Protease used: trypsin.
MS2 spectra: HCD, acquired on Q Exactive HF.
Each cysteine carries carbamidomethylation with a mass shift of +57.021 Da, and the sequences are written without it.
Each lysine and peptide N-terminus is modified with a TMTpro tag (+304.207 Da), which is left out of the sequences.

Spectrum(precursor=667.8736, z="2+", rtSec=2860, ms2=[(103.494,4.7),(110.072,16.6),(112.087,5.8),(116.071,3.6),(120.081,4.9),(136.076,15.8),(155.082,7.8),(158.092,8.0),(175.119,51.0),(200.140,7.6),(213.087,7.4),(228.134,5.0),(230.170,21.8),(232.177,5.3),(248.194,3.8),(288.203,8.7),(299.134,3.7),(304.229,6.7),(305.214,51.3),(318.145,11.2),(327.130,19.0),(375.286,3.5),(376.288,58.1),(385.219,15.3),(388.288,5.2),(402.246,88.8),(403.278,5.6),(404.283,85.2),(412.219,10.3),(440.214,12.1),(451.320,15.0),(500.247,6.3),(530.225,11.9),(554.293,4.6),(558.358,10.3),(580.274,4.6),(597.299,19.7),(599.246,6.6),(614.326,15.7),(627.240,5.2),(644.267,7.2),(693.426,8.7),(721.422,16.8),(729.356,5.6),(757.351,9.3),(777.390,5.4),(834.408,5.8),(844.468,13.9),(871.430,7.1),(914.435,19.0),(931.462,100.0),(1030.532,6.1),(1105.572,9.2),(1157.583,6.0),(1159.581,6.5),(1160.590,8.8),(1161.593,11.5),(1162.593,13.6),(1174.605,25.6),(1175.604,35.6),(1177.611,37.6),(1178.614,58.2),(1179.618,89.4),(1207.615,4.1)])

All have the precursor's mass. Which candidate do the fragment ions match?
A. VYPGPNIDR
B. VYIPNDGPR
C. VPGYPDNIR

Best fit: C
Count of matched b and y ions: 5 for A, 3 for B and 10 for C.

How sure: very strong
Assignments:
mz,ion
175.119,y1
288.203,y2
402.246,y3
614.326,y5
777.390,y6
834.408,y7
931.462,y8
404.283,b1
558.358,b3
721.422,b4
158.092,y1-NH3
385.219,y3-NH3
500.247,y4-NH3
597.299,y5-NH3
914.435,y8-NH3
376.288,a1
693.426,a4
155.082,internal-PG
200.140,internal-NI-CO
213.087,internal-PD
228.134,internal-NI
318.145,internal-PGY
327.130,internal-PDN
440.214,internal-PDNI
530.225,internal-PGYPD
644.267,internal-PGYPDN
112.087,immonium R-NH3
136.076,immonium Y
305.214,whole tag